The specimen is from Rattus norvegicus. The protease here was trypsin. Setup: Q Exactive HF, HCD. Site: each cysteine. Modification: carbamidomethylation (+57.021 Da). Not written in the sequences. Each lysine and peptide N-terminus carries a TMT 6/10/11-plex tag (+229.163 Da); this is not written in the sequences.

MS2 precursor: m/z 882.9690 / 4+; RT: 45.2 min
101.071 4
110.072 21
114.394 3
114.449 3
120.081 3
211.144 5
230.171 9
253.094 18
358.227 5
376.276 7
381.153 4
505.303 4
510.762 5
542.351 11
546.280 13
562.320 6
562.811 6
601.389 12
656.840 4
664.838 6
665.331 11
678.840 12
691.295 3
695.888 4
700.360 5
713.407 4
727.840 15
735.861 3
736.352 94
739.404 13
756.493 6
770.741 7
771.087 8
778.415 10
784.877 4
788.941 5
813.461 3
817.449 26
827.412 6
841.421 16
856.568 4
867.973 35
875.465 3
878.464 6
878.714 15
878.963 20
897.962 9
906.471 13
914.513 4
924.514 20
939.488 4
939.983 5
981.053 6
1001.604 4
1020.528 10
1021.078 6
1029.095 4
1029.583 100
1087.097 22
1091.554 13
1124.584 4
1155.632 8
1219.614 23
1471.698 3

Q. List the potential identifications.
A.
1) QFCLQNAQHDPLLTGVSSSTNPFRPQK (confidence 0.99)

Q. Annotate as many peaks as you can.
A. 101.071 -> Imm-Q; 110.072 -> Imm-H; 120.081 -> Imm-F; 211.144 -> internal-PL; 230.171 -> intact tag; 253.094 -> internal-HD; 358.227 -> b_1; 376.276 -> y_1; 381.153 -> internal-QHD; 505.303 -> b_2; 601.389 -> y_3; 665.331 -> b_3; 678.840 -> b_9++; 695.888 -> y_10++; 727.840 -> b_10-NH3++; 736.352 -> b_10++; 739.404 -> y_11++; 778.415 -> b_4; 784.877 -> b_11++; 788.941 -> y_12++; 817.449 -> y_13++; 841.421 -> b_12++; 867.973 -> y_14++; 878.464 -> parent-H2O++++; 878.714 -> parent-NH3++++; 878.963 -> parent-NH3++++ isotope; 897.962 -> b_13++; 906.471 -> b_5; 924.514 -> y_15++; 939.488 -> b_14-H2O++; 939.983 -> b_14-NH3++; 981.053 -> y_16++; 1001.604 -> y_6; 1021.078 -> y_17-NH3++; 1029.583 -> y_17++; 1087.097 -> y_18++; 1091.554 -> b_7; 1155.632 -> y_19++; 1219.614 -> b_8; 1471.698 -> b_10